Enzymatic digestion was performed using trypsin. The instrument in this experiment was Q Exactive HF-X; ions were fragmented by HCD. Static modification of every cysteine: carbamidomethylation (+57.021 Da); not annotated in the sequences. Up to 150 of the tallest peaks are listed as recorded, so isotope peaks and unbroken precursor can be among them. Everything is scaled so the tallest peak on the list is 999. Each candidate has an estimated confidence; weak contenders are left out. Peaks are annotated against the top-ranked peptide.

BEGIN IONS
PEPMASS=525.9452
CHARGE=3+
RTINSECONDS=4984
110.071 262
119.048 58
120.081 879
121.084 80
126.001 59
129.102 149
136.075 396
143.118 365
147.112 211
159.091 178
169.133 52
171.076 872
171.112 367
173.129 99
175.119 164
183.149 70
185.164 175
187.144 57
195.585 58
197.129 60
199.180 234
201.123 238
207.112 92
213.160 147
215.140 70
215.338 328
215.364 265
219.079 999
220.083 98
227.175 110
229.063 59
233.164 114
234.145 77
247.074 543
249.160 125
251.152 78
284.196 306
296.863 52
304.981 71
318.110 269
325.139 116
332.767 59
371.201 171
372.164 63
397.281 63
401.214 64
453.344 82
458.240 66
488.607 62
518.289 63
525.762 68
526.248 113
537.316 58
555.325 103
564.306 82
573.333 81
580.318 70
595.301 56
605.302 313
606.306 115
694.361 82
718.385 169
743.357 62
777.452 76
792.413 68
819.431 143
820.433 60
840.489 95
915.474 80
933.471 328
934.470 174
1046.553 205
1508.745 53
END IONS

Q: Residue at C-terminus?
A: Lysine, i.e. K.

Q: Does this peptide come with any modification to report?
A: No, none to report.

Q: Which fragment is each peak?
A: 147.112 y1 +K, 234.145 y2 +S, 371.201 y3 +H, 605.302 y5 +SF, 718.385 y6 +I, 819.431 y7 +T, 933.471 y8 +N, 1046.553 y9 +L, 580.318 y10²⁺ +L, 247.074 b2 +DM, 318.110 b3 +A, 129.102 y1-H2O, 401.214 y7-H2O²⁺, 915.474 y8-H2O, 458.240 y8-H2O²⁺, 229.063 b2-H2O, 219.079 a2, 143.118 internal AV-CO, 171.112 internal AV, 173.129 internal IS-CO, 185.164 internal VL-CO, 187.144 internal TI-CO, 197.129 internal TI-H2O, 199.180 internal LL-CO, 201.123 internal IS, 213.160 internal VL, 215.140 internal TI, 227.175 internal LL, 284.196 internal AVL, 372.164 internal SFH, 397.281 internal AVLL, 110.071 immonium H, 120.081 immonium F, 121.084 immonium F M+1, 220.083 a2 M+1, 606.306 y5 M+1, 820.433 y7 M+1, 934.470 y8 M+1

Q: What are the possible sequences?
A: DMAVLLNTISFHSK (99%)

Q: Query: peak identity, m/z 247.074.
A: Ion b2 is the peak at m/z 247.074: the first 2 residues (DM), charge 1+.

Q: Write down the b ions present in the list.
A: b2 and b3.

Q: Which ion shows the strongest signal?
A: The peak at m/z 219.079 belongs to a2, i.e. the first 2 residues (DM), charge 1+, minus CO.

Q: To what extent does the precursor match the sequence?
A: The error is +0.7 ppm, given a calculated m/z of 525.9448.